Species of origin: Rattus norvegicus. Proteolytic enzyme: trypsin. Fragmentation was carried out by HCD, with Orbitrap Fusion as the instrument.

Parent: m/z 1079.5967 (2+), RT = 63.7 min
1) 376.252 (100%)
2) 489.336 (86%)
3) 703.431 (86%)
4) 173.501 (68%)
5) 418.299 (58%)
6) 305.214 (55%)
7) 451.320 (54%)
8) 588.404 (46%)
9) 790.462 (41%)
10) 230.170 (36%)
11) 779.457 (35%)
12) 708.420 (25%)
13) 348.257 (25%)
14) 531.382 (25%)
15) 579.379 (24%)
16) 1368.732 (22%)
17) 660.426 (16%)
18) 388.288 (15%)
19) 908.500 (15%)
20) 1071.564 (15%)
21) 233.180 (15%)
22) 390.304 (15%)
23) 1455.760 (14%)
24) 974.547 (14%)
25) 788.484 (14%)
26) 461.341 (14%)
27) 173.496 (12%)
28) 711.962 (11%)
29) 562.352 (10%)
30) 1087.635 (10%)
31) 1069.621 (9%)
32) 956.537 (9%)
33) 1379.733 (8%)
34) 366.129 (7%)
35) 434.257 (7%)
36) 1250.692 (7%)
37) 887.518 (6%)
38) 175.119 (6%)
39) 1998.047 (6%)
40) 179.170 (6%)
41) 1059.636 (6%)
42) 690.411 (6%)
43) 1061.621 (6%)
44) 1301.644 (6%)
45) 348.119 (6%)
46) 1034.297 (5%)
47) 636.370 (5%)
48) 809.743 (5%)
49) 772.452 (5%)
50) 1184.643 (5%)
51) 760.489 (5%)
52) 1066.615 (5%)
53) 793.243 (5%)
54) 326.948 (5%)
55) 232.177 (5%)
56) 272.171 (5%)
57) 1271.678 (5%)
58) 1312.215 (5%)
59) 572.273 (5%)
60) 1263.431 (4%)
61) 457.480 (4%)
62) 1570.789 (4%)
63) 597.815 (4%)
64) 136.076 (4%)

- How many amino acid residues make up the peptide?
  It contains 14 residues.

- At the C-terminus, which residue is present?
  K = lysine.

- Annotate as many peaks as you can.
  451.320,y1 +K[TMTpro]
579.379,y2 +Q
708.420,y3 +E
779.457,y4 +A
908.500,y5 +E
1071.564,y6 +Y
1184.643,y7 +I
1271.678,y8 +S
1368.732,y9 +P
1455.760,y10 +S
1570.789,y11 +D
376.252,b1 +[TMTpro]-A
489.336,b2 +I
588.404,b3 +V
703.431,b4 +D
790.462,b5 +S
887.518,b6 +P
974.547,b7 +S
1087.635,b8 +I
1250.692,b9 +Y
1379.733,b10 +E
562.352,y2-NH3
690.411,y3-H2O
772.452,b5-H2O
956.537,b7-H2O
1069.621,b8-H2O
348.257,a1
461.341,a2
1059.636,a8
136.076,immonium Y
305.214,tag ion

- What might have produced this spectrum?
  {"[TMTpro]-AIVDSPSIYEAEQK[TMTpro]": "99%"}

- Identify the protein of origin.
  Adhesion G protein-coupled receptor L2 (Adgrl2, O88923), residues 146 to 159 (not unique: other genes encoding it, 1).

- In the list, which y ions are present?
  y1, y2, y3, y4, y5, y6, y7, y8, y9, y10 and y11.